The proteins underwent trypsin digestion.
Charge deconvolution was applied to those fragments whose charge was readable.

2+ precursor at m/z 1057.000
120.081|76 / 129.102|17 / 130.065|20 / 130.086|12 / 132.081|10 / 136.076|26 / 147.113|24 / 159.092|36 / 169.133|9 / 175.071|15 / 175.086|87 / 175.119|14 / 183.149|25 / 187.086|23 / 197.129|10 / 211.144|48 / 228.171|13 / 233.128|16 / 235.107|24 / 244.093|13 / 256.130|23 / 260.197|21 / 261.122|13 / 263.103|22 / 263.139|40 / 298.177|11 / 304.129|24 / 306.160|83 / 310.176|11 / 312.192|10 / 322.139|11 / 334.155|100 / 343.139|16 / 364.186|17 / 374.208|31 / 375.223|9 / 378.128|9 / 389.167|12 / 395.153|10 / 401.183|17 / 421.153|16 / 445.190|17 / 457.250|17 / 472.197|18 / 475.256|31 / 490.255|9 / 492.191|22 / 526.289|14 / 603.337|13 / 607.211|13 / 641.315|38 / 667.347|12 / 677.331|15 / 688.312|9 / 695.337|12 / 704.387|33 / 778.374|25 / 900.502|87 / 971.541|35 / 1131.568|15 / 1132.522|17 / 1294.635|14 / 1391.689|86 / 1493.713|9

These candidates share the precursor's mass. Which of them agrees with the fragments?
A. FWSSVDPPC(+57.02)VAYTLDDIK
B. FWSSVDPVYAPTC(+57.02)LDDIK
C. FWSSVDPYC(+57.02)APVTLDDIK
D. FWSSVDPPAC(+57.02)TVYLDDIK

Best fit: C
Per candidate, the matched b and y ions number 9 for A, 8 for B, 12 for C and 8 for D.

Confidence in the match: very strong
Peaks accounted for: Imm-F (120.081), y_1-H2O (129.102), y_1-NH3 (130.086), Imm-Y (136.076), y_1 (147.113), Imm-W (159.092), PV-CO internal (169.133), SS internal (175.071), PV internal (197.129), PY-CO internal (233.128), y_2 (260.197), PY internal (261.122), PVT internal (298.177), a_2 (306.160), b_2 (334.155), y_3 (375.223), SSVD internal (389.167), PYC(+57.02) internal (421.153), TLDD internal (445.190), y_4 (490.255), PYC(+57.02)A internal (492.191), PVTLD internal (526.289), y_5 (603.337), PVTLDD internal (641.315), PYC(+57.02)APV internal (688.312), y_6 (704.387), y_8 (900.502), y_9 (971.541), y_10 (1131.568), y_11 (1294.635), y_12 (1391.689)